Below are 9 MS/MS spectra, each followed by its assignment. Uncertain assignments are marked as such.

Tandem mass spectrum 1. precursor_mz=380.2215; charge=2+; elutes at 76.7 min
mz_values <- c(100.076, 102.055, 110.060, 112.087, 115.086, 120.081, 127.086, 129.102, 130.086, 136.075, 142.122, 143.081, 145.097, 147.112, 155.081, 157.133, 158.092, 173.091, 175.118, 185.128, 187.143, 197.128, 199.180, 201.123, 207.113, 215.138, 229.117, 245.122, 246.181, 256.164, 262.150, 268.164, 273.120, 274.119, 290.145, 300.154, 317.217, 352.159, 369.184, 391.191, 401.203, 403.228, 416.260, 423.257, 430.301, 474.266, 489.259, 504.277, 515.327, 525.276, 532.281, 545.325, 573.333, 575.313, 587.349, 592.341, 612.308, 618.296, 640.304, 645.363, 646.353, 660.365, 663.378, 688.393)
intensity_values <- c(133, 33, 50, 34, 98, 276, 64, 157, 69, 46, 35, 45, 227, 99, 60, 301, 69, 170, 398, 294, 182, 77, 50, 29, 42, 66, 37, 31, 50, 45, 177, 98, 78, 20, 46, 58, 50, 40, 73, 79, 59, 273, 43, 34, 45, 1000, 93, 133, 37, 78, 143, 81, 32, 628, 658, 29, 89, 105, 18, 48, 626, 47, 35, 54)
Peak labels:
- 175.118: y1
- 262.150: y2
- 391.191: y3
- 504.277: y4
- 575.313: y5
- 646.353: y6
- 185.128: b2
- 256.164: b3
- 158.092: y1-NH3
- 245.122: y2-NH3
- 157.133: a2
- 401.203: internal ALES
- 102.055: imm(E)
- 112.087: imm(R-NH3)
Match: IAALESR 0.95
Precursor error: -0.3 ppm
Backbone bonds with an ion: 6 of 6
Protein match: Sodium/dicarboxylate symporter (VC_1235, Q9KSM1)
Order taken from the database: none
Likely interfering peptide: ATIALDR (2+, m/z 380.22): b2 173.091, y2 290.145, y3 403.228, y4 474.266, y5 587.349, y6 688.393

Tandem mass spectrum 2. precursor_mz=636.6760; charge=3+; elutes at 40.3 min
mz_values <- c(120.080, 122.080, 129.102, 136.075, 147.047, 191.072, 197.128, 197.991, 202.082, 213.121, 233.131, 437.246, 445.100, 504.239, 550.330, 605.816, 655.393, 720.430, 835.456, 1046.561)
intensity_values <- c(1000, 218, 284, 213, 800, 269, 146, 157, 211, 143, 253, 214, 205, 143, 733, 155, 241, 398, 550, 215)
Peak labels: none
Match: not identified

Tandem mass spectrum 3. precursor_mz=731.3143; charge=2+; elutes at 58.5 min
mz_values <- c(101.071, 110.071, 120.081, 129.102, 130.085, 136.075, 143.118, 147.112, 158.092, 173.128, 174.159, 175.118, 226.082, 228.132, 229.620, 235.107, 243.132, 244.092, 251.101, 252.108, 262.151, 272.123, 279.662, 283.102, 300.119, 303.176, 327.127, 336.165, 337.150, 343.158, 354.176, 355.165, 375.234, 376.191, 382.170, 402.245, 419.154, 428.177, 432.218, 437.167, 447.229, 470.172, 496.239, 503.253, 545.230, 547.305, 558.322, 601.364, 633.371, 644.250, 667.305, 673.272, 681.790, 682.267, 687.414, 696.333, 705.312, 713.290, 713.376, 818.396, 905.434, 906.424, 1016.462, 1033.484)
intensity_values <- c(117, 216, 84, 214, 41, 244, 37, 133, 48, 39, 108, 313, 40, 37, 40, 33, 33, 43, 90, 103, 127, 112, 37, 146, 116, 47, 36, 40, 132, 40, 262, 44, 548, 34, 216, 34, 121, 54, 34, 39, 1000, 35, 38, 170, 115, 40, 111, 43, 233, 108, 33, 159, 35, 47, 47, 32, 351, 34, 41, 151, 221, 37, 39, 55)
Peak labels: none
Match: no peptide assigned

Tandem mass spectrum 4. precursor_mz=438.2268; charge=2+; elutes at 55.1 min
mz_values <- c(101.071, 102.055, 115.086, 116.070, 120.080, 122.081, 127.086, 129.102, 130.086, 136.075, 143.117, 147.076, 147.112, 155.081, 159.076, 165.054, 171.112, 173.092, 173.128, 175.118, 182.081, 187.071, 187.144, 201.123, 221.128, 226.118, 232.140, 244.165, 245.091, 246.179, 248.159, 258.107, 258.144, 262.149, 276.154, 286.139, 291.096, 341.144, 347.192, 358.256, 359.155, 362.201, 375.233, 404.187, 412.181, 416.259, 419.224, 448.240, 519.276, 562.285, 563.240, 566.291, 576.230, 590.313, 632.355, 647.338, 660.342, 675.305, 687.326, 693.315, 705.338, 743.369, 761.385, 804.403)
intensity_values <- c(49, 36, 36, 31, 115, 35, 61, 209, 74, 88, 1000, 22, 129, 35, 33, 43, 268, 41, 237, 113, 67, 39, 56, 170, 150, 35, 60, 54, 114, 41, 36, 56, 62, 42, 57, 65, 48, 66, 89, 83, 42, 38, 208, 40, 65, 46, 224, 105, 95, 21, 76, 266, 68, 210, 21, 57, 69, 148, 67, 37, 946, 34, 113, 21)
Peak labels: none
Match: not identified

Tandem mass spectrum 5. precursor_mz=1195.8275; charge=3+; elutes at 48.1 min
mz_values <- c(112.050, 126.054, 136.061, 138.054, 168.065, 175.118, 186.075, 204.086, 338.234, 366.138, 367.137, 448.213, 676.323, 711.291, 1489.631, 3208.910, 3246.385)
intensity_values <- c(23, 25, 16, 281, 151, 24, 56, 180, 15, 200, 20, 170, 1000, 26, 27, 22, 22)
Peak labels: none
Match: unidentified

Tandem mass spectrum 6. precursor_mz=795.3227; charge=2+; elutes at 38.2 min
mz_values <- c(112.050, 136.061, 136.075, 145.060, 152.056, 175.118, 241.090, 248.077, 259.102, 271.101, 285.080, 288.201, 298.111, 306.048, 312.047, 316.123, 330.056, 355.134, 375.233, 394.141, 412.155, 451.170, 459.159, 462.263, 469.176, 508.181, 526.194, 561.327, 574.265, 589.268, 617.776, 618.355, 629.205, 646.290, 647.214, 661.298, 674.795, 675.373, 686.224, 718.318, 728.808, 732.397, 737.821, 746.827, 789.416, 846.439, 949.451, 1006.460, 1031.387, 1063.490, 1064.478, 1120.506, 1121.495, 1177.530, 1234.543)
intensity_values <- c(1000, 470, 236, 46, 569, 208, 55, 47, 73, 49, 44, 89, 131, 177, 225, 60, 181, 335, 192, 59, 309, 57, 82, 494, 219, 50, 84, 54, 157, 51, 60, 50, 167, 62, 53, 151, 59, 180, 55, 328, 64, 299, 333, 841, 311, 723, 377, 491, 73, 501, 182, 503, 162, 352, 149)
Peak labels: none
Match: unidentified

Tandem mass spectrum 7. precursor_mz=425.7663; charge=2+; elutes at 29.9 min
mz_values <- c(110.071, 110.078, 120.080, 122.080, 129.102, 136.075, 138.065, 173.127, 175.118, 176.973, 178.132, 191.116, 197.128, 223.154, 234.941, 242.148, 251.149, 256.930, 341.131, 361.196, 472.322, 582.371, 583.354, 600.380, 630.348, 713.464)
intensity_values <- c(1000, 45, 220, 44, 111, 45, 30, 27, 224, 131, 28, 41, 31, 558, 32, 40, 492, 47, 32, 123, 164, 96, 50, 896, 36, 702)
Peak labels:
- 175.118: y1
- 600.380: y5
- 713.464: y6
- 251.149: b2
- 583.354: y5-NH3
- 223.154: a2
- 242.148: internal QL
- 110.071: imm(H)
Match: HIAQLIR 0.45

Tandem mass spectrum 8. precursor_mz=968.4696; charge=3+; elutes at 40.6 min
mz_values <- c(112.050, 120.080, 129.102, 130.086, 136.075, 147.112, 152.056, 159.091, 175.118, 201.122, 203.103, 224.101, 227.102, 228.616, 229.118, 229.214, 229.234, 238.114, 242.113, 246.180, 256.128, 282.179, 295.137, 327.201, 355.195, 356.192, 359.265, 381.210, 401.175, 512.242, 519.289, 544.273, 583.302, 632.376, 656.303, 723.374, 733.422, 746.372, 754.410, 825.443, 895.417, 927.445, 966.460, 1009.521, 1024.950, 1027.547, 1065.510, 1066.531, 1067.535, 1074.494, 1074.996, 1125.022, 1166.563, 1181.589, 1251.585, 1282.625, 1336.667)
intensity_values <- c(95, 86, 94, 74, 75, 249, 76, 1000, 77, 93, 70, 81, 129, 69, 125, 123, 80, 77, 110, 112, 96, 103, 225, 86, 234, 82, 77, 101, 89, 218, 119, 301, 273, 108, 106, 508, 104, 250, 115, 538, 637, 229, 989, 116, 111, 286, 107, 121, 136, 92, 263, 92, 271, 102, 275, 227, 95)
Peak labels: none
Match: no peptide assigned

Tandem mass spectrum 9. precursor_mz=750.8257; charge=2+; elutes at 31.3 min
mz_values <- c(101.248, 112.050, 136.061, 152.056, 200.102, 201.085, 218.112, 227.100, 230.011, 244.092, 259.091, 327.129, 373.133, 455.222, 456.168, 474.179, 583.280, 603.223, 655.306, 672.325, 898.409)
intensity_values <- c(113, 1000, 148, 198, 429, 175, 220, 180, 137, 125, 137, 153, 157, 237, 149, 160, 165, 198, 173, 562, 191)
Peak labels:
- 218.112: y2
- 672.325: y6
- 898.409: y8
- 474.179: b4
- 603.223: b5
- 200.102: y2-H2O
- 201.085: y2-NH3
- 655.306: y6-NH3
- 327.129: b3-H2O
- 456.168: b4-H2O
- 373.133: internal NEE
- 455.222: internal PQTQ
- 583.280: internal PQTQQ
Match: ETNEEPEPQTQQA 0.90
Precursor error: -0.5 ppm
Backbone bonds with an ion: 4 of 12
Protein match: Sodium/dicarboxylate symporter (VC_1235, Q9KSM1)
Order taken from the database: E1-E4, P6-E7, P8-Q11, Q12-A13

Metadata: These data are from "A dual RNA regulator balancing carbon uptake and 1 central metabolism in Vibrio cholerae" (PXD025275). Sample organism: Vibrio cholerae O1 biovar El Tor str. N16961. Anti-FLAG co-immunoprecipitation from mid-log LB cultures; SP3 cleanup, reduction, alkylation, trypsin digestion; nanoLC on Acclaim PepMap C18 (50 cm) coupled to Q Exactive Plus; Proteome Discoverer SequestHT search. Recorded for this sample: material: cell lysate immunoprecipitate; genotype: wild type with SPA-tagged vcdP over-expression plasmid; treatment: anti-FLAG pull-down; medium: LB; time: mid-log phase. The digestion used trypsin. Fragmentation: HCD; instrument: Q Exactive Plus.